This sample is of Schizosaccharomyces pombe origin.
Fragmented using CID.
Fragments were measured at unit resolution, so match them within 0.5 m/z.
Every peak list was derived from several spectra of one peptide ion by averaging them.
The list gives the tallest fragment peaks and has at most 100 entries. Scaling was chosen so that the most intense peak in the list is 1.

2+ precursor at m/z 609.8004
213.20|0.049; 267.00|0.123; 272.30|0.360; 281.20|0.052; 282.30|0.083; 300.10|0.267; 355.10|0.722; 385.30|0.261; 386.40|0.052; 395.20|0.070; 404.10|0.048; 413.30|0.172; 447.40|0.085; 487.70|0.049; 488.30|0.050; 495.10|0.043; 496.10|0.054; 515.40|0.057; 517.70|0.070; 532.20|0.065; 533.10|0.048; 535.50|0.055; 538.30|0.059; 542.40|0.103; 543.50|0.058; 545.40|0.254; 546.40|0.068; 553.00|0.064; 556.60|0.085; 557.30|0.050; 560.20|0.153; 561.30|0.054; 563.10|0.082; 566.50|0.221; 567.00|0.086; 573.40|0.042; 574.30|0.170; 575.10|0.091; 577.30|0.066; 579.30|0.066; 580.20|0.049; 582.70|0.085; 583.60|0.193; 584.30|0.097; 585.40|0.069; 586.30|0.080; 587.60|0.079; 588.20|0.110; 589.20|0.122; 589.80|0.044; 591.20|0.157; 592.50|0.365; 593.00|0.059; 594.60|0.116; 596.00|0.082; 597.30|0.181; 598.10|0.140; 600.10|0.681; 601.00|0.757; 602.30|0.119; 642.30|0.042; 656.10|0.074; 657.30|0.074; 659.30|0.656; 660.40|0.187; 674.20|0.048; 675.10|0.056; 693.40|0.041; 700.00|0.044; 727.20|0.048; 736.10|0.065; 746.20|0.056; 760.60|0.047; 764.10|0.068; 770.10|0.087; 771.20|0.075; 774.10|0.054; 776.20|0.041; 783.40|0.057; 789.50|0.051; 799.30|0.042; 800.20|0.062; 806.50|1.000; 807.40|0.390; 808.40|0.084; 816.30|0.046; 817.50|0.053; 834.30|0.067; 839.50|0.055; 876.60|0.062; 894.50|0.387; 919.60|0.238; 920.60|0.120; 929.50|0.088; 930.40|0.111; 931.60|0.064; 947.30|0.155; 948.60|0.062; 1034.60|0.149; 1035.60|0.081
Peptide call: SPDLFNC(cam)LPR, probability 99%
Elemental formula: C53H83N15O16S | Bond coverage: 8 of 9 | Organism: Schizosaccharomyces pombe
Annotation:
272.30 y2
300.10 b3
385.30 y3
386.40 y3 M+1
395.20 b4-H2O
413.30 b4
542.40 b5-H2O
545.40 y4
546.40 y4 M+1
566.50 y9++
601.00 precursor-H2O++
657.30 b6-NH3
659.30 y5
660.40 y5 M+1
789.50 y6-NH3
806.50 y6
807.40 y6 M+1
817.50 b7-NH3
919.60 y7
920.60 y7 M+1
929.50 b8-H2O
930.40 b8-NH3
931.60 b8-NH3 M+1
1034.60 y8
1035.60 y8 M+1